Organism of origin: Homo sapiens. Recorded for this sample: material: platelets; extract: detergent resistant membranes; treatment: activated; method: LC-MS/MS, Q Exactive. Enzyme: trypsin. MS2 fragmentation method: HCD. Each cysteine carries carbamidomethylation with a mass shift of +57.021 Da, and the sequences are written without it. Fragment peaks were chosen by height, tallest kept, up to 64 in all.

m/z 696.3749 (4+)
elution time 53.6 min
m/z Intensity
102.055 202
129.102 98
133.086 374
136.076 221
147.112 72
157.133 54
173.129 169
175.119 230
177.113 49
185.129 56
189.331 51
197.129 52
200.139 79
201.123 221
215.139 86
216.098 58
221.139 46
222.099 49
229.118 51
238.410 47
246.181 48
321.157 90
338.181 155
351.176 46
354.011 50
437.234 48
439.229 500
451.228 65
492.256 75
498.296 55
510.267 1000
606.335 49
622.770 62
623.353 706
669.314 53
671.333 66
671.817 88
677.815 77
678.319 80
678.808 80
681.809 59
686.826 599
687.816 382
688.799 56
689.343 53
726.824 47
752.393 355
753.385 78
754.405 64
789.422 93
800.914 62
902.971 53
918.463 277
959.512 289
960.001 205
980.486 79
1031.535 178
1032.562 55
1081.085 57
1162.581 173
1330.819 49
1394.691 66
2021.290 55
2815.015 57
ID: LLRDYQELMNTKLALDLEIATYR (highly likely)
Calculated mass: 2781.4735 Da | Matched intensity: 60% | Bonds covered: 15 of 22 | Observed mass: 2781.470 Da | Order not shown by the fragments: L1-D4, Y5-Q6, N10-T11, L13-L15
Labelled peaks:
- imm(E), 102.055
- imm(Y), 136.076
- internal-LA-28, 157.133
- y1, 175.119
- internal-LA, 185.129
- internal-LD-28, 201.123
- internal-NT, 216.098
- internal-LD, 229.118
- y2-17, 321.157
- y2, 338.181
- y3, 439.229
- b7-17(2+), 451.228
- y4-18, 492.256
- b4, 498.296
- y4, 510.267
- y5-17, 606.335
- y5, 623.353
- b11(2+), 689.343
- y6, 752.393
- b12(2+), 753.385
- b6, 789.422
- b13-18(2+), 800.914
- b7, 918.463
- b16(2+), 959.512
- y8, 980.486
- b8, 1031.535
- b9, 1162.581